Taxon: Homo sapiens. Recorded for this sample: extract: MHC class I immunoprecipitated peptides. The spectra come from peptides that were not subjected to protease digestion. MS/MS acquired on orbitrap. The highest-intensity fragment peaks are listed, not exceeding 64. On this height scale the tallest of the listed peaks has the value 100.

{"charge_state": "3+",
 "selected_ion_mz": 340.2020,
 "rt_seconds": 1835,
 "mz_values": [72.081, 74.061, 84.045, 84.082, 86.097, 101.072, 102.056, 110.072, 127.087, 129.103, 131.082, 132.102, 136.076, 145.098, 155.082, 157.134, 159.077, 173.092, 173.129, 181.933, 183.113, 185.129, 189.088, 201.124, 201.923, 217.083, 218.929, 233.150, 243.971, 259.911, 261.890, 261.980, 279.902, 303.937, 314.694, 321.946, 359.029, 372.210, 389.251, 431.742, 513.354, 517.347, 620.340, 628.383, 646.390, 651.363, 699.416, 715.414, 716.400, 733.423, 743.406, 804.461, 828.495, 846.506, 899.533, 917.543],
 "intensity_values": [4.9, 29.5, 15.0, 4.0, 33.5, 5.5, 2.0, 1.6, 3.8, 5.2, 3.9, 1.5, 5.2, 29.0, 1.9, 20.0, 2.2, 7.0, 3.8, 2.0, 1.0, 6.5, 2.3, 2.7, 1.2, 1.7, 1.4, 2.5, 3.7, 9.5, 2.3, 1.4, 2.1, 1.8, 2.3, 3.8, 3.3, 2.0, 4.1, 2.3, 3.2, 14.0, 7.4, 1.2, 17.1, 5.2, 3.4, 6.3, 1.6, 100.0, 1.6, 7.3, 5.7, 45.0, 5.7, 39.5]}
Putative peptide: TALSEKRTL (secure, 99%)
Monoisotopic mass: 1017.5819 Da | Precursor mass error: +2.3 ppm | Share of listed intensity explained: 81% | Backbone bonds with an ion: 8 of 8 | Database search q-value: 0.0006 | From protein: Prelamin-A/C (LMNA, P02545) | Observed mass: 1017.584 Da | Order not shown by the fragments: none
Interpreted peaks:
y6 733.423
y7 846.506
y8 917.543
Imm-L/I 86.097
a1 74.061
a2 145.098
internal AL-CO 157.134
y5 646.390
Imm-E-H2O 84.045
y4 517.347
b2 173.092
internal AL 185.129
y6-H2O 715.414
y8-H2O 899.533
y7-H2O 828.495
y3 389.251
Imm-K-NH3 84.082
internal LS-CO 173.129
internal LS 201.124
y2 233.150
y5-H2O 2+ 314.694
internal SE-CO 189.088
Imm-E 102.056
b2-H2O 155.082
internal SE 217.083
y6-NH3 716.400
y1 132.102
y5-H2O 628.383
internal LS-H2O 183.113